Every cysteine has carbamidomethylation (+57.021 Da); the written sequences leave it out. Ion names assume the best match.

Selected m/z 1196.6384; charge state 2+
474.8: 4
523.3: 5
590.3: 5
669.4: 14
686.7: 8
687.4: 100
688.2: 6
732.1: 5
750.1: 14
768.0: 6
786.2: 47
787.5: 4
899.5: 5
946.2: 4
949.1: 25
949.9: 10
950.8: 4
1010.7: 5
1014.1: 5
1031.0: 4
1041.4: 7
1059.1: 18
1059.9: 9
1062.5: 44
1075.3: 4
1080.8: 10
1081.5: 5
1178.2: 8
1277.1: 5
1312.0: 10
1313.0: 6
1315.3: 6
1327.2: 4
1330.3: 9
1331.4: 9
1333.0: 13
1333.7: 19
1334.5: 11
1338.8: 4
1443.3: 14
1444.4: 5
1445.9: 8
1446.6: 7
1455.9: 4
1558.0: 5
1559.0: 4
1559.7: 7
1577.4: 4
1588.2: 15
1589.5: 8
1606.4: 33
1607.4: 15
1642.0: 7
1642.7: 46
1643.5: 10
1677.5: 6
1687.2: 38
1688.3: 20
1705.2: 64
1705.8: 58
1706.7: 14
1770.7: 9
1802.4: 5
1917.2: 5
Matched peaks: 590.3 y(6) | 687.4 y(7) | 786.2 y(8) | 949.1 y(9) | 1062.5 y(10) | 1333.7 y(13) | 1446.6 y(14) | 1642.7 y(16) | 1770.7 y(17) | 750.1 b(6) | 946.2 b(8) | 1330.3 b(12) | 1705.8 b(15) | 669.4 y(7)-H2O | 732.1 b(6)-H2O | 1041.4 b(9)-H2O | 688.2 y(7)+i | 1331.4 b(12)+i | 1334.5 y(13)+i | 1643.5 y(16)+i | 1706.7 b(15)+i
Leading candidate: ELESYQPVIGTILYVPN(deam)GGTIK 80%
Precursor neutral mass: 2391.262 Da

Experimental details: Sample organism: Akkermansia muciniphila ATCC BAA-835. Conditions of this sample: strain: Muc T (ATCC BAA-835); material: cells; genotype: wild type; medium: basal medium with 0.5% purified mucin; time: 15 h. Proteolysis: trypsin. Which instrument and fragmentation? LTQ Orbitrap and CID. The fragment scans are low resolution (about ±0.5 m/z).